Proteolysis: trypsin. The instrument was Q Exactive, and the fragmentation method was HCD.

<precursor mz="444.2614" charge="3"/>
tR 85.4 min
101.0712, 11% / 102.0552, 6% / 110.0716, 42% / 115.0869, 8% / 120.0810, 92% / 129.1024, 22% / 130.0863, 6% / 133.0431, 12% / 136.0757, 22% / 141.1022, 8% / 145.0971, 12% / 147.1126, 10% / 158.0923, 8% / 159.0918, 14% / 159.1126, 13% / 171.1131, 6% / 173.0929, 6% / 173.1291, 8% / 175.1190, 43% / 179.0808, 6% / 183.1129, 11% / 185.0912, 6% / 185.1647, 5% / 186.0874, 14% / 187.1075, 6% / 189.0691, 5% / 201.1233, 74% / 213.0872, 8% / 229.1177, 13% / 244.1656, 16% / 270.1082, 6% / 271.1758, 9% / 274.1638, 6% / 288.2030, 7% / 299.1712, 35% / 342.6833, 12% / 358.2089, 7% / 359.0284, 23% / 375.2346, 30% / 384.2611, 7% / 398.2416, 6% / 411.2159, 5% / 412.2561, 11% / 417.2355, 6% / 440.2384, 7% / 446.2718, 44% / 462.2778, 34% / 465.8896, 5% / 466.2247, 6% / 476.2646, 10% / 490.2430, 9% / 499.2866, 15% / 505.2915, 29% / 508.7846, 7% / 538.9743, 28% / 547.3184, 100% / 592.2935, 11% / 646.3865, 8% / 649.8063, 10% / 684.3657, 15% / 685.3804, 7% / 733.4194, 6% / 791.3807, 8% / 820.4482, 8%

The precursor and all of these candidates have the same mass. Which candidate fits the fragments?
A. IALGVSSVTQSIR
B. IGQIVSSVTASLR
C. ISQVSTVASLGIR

Option B, IGQIVSSVTASLR.

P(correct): 0.99
Peak labels: Q immonium 101.0712; y1-NH3 158.0923; b2 171.1131; y1 175.1190; a3 271.1758; y5++ 274.1638; y2 288.2030; b3 299.1712; y3-NH3 358.2089; y3 375.2346; a4 384.2611; int GQIV 398.2416; b4 412.2561; y4 446.2718; y5 547.3184; y6 646.3865; b7 685.3804; y7 733.4194; y8 820.4482